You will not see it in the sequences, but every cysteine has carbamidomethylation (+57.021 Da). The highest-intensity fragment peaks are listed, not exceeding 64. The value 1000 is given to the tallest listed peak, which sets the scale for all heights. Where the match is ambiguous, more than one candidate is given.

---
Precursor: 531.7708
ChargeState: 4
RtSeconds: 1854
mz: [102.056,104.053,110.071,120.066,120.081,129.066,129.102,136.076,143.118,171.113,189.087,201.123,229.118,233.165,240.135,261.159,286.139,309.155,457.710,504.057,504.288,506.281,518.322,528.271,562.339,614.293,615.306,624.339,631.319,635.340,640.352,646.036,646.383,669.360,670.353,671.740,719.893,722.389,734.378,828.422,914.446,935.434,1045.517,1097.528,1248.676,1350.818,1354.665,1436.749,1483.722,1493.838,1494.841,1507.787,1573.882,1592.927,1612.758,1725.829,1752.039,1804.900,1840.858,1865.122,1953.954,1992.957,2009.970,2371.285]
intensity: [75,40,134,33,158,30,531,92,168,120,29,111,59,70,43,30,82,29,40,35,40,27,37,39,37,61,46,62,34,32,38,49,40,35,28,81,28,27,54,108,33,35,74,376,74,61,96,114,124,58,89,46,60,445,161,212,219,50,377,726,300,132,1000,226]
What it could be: {"LGLDLEEKEPGDHERAKST": "99%"}
Calculated mass: 2123.0495 Da | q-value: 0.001 | Protein's organism: Homo sapiens | Residues the ladder does not order: L1-G2, K8-E9, P10-D12, H13-E14, R15-S18
Interpreted peaks: 1840.858 (y16); 1097.528 (y10); 1953.954 (y17); 1725.829 (y15); 143.118 (a2); 1612.758 (y14); 110.071 (Imm-H); 1992.957 (y18-H2O); 1483.722 (y13); 171.113 (b2); 828.422 (y7); 1354.665 (y12); 286.139 (int(GLD)); 102.056 (y1-H2O); 614.293 (y16 3+); 562.339 (y5); 120.066 (y1); 189.087 (y2-H2O)

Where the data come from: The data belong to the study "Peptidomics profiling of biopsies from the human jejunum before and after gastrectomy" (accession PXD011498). Derived from Homo sapiens. Sample details: material: jejunum biopsy tissue; extract: peptides, guanidine HCl homogenate, acetonitrile precipitation, HLB solid phase extraction, reduced and alkylated. Enzyme field: none; sample not digested. Spectrometer: Q Exactive.